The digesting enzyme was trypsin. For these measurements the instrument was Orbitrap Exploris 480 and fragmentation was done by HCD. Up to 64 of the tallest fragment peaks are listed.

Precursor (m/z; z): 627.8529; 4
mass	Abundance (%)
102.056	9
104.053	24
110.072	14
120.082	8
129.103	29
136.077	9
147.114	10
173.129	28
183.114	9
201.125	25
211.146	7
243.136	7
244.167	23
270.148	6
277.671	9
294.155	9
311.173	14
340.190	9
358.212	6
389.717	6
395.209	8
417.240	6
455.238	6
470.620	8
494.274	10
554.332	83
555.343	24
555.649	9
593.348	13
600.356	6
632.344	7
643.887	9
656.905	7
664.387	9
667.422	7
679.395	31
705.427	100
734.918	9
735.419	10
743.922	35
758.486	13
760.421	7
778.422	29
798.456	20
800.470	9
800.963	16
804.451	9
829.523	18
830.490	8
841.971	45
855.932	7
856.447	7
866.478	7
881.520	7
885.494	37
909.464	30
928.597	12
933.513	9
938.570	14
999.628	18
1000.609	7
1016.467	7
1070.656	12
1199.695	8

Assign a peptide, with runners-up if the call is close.
VGHTVVANMLEAGYKGTLIPVNPK [99%]

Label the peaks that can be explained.
immonium E 102.056, immonium M 104.053, immonium H 110.072, a2 129.103, immonium Y 136.077, y1 147.114, internal-TV-CO 173.129, internal-TV-H2O 183.114, internal-TV 201.125, internal-IP 211.146, internal-LE 243.136, y2 244.167, y5++ 277.671, b3 294.155, internal-PVN 311.173, y3 358.212, b8++ 389.717, b4 395.209, b9++ 455.238, b5 494.274, y5 554.332, b6 593.348, y12++ 643.887, b7 664.387, y6 667.422, y13++ 679.395, y14-H2O++ 734.918, y14-NH3++ 735.419, y14++ 743.922, b8-H2O 760.421, b8 778.422, y15++ 800.470, b17-H2O++ 855.932, b17-NH3++ 856.447, b9 909.464, y9 938.570

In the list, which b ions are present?
b3, b4, b5, b6, b7, b8 and b9.

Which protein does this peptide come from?
Acyl-CoA synthetase (C3Y92_09500, A0A4P6HLJ4, Solidesulfovibrio carbinolicus), residues 28 to 51.

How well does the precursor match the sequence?
The theoretical m/z is 627.8465, which gives an error of +10.1 ppm.